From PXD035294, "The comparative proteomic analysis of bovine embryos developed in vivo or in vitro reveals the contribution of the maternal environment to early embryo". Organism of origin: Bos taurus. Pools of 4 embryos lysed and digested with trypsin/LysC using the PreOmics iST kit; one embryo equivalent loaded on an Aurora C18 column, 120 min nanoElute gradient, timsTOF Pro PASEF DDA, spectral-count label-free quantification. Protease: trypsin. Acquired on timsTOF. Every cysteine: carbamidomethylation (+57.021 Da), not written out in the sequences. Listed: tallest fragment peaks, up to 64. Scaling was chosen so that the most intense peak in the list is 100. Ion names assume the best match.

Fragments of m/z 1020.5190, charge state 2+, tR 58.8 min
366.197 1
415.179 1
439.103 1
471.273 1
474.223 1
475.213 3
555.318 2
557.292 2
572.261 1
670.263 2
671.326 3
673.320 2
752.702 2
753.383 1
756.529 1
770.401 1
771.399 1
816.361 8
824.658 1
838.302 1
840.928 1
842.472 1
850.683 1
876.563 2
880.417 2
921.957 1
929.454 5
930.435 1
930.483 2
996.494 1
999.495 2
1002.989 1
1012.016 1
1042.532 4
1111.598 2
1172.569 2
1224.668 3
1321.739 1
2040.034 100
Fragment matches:
y4: 474.22
y8: 816.36
y9: 929.45
y10: 1042.53
b5: 557.29
b6: 671.33
b7: 770.40
b10: 1111.60
b11: 1224.67
b12: 1321.74
b7-NH3: 753.38
precursor-NH3(2+): 1012.02
precursor: 2040.03
Call: AKEEVNVVEILPSASPDDK [good]
Modified residues: none
Calculated mass: 2039.0423 Da
Precursor mass error: -9.2 ppm
Taxon: Bos taurus
Precursor neutral mass: 2039.023 Da
Residues whose order the peaks leave open: A1-V5, V8-E9, S13-S15, P16-K19